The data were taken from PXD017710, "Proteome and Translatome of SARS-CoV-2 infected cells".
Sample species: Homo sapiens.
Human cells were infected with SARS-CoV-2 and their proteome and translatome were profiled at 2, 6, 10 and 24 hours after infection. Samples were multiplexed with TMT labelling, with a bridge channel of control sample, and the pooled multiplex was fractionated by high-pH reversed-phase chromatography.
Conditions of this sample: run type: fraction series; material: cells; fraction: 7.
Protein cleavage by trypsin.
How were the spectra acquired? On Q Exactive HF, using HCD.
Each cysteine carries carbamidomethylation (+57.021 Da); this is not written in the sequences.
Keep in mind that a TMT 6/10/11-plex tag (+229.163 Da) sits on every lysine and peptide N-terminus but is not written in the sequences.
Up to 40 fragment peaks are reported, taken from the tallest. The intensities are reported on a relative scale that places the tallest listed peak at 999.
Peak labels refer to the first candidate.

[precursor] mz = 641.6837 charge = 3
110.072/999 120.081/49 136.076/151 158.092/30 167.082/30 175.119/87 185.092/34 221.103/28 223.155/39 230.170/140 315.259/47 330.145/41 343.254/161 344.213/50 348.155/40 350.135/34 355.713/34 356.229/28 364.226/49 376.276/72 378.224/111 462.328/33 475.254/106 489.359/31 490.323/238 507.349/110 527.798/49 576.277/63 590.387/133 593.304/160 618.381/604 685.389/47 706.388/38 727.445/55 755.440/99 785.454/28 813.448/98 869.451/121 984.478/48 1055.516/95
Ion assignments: y1 at 175.119, y5 at 593.304, y6 at 706.388, y7 at 869.451, y8 at 984.478, y9 at 1055.516, b1 at 343.254, b2 at 490.323, b3 at 618.381, b4 at 755.440, b4 2+ at 378.224, b7 2+ at 527.798, y1-NH3 at 158.092, y5-NH3 at 576.277, a1 at 315.259, a2 at 462.328, a3 at 590.387, a4 at 727.445, internal PS-H2O at 167.082, internal PS at 185.092, internal PSY-H2O at 330.145, internal PSY at 348.155, internal ADY at 350.135, imm H at 110.072, imm F at 120.081, imm Y at 136.076, tag ion at 230.170
Proposed peptides:
1) LFQHIADYLPSYAR	secure
Modified residues: only the fixed ones; Share of listed intensity explained: 84%; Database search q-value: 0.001; Precursor neutral mass: 1922.029 Da